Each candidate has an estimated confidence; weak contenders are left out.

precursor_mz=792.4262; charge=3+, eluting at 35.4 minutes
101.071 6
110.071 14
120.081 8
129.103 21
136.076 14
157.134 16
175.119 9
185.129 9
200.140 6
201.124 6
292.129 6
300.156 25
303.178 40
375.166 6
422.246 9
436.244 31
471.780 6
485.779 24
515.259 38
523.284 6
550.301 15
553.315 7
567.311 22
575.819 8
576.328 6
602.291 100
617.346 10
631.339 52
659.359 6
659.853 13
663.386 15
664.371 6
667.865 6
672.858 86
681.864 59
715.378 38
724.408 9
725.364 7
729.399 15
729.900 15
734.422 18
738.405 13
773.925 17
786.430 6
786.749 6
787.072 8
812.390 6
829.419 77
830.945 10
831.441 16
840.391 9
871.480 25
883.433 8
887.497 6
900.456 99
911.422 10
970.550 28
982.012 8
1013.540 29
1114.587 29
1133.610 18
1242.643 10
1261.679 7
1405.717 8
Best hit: ALDIHLAHVYQTLANISPDGAR
Reliability: 0.99
Theoretical neutral mass: 2374.2393 Da | Precursor mass error: +7.3 ppm | Matched intensity: 86% | Protein: A-type ATP synthase subunit C (atpC, Q6LYE9) | Residues: 109-130 | Protein's organism: Methanococcus maripaludis | Observed mass: 2374.257 Da
Peak assignments:
175.12	y1 +R
303.18	y3 +GA
515.26	y5 +PD
602.29	y6 +S
715.38	y7 +I
829.42	y8 +N
900.46	y9 +A
1013.54	y10 +L
1114.59	y11 +T
1242.64	y12 +Q
1405.72	y13 +Y
982.01	y18++
185.13	b2 +AL
300.16	b3 +D
550.30	b5 +IH
663.39	b6 +L
734.42	b7 +A
871.48	b8 +H
436.24	b8++
970.55	b9 +V
485.78	b9++
1133.61	b10 +Y
567.31	b10++
1261.68	b11 +Q
631.34	b11++
681.86	b12++ +T
738.41	b13++ +L
773.93	b14++ +A
830.95	b15++ +N
887.50	b16++ +I
812.39	y8-NH3
883.43	y9-NH3
672.86	b12-H2O++
729.40	b13-H2O++
157.13	a2
786.75	parent-NH3+++
201.12	internal IS
292.13	internal YQ
101.07	Imm-Q
110.07	Imm-H
136.08	Imm-Y
729.90	b13-H2O++ M+1
831.44	b15++ M+1

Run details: The study covers Nitratidesulfovibrio vulgaris str. Hildenborough and Methanococcus maripaludis S2. Sample details: treatment: monoculture; material: whole cells; medium: CCMA medium, anaerobic, 37 °C; time: stationary phase. Digestion: trypsin. The measurements used Orbitrap Exploris 480 as the mass spectrometer and HCD for fragmentation.